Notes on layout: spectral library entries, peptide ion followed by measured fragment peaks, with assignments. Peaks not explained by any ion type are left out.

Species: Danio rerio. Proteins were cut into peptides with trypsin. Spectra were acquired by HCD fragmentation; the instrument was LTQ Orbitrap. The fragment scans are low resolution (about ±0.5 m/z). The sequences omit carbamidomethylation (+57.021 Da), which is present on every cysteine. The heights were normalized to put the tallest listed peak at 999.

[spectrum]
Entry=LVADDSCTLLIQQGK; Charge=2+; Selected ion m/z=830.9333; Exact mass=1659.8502
m/z (Th)     Rel. Int.    ion
--------------------------------------
147.0        129          y1
185.2        992          a2
204.2        278          y2
213.2        999          b2
284.2        182          b3
332.1        338          y3
399.4        165          b4
460.3        530          y4
514.4        167          b5
573.3        694          y5
574.4        242          y5 iso1
686.5        525          y6
687.5        304          y6 iso1
799.4        325          y7
900.6        487          y8
901.4        132          y8 iso1
1060.5       451          y9
1147.6       275          y10
1148.7       142          y10 iso1
1262.7       209          y11
1263.6       195          y11 iso1
1377.7       380          y12
1448.6       813          y13
1449.7       633          y13 iso1
ID confidence: almost certain, 99%

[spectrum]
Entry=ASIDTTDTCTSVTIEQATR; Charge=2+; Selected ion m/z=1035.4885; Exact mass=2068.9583
m/z (Th)     Rel. Int.    ion
--------------------------------------
175.0        127          y1
347.2        179          y3
470.2        281          b5-H2O
471.4        95           b5-H2O iso1
587.3        98           y5-NH3
604.3        360          y5
818.4        999          y7
917.6        202          y8
1004.6       622          y9
1105.6       403          y10
1106.5       126          y10 iso1
1265.7       196          y11
1366.6       231          y12
1367.6       196          y12 iso1
1481.6       289          y13
1798.7       167          y16
ID confidence: almost certain, 99%

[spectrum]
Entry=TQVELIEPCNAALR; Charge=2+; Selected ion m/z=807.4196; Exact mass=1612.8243
m/z (Th)     Rel. Int.    ion
--------------------------------------
175.1        96           y1
213.1        220          b2-NH3
230.1        999          b2
312.2        100          b3-NH3
329.2        267          b3
359.2        120          y3
458.2        203          b4
543.3        118          a5
554.4        127          b5-NH3
571.3        252          b5
801.4        994          y7
802.4        609          y7 iso1
930.4        831          y8
1043.5       562          y9
1156.6       456          y10
1285.7       285          y11
1384.6       340          y12
1385.7       292          y12 iso1
ID confidence: almost certain, 99%

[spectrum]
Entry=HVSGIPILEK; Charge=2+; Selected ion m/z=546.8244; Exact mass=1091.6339
m/z (Th)     Rel. Int.    ion
--------------------------------------
129.2        305          y1-H2O
147.2        287          y1
209.3        937          a2
237.0        914          b2
258.1        209          y2-H2O
276.2        247          y2
296.3        166          a3 or b6^2
389.3        251          y3
466.3        220          a5
494.3        302          b5
599.3        362          y5
600.2        118          y5 iso1
704.5        222          b7
705.4        114          b7 iso1
817.4        152          b8
856.5        999          y8
857.5        470          y8 iso1
946.4        121          b9
955.6        321          y9
956.7        88           y9 iso1
ID confidence: almost certain, 99%

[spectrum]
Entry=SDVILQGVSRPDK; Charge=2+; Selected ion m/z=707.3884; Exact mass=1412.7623
m/z (Th)     Rel. Int.    ion
--------------------------------------
129.1        204          y1-H2O
147.1        170          y1
302.1        986          b3
359.2        327          y3
387.2        166          a4
415.2        730          b4
528.2        263          b5
556.9        373          y10^2
602.3        358          y5
698.2        338          precursor-H2O^2
701.4        190          y6
758.3        911          y7
759.4        218          y7 iso1
869.4        180          y8-NH3
886.5        999          y8
887.4        390          y8 iso1
999.6        681          y9
1000.6       279          y9 iso1
1112.5       218          y10
ID confidence: almost certain, 98%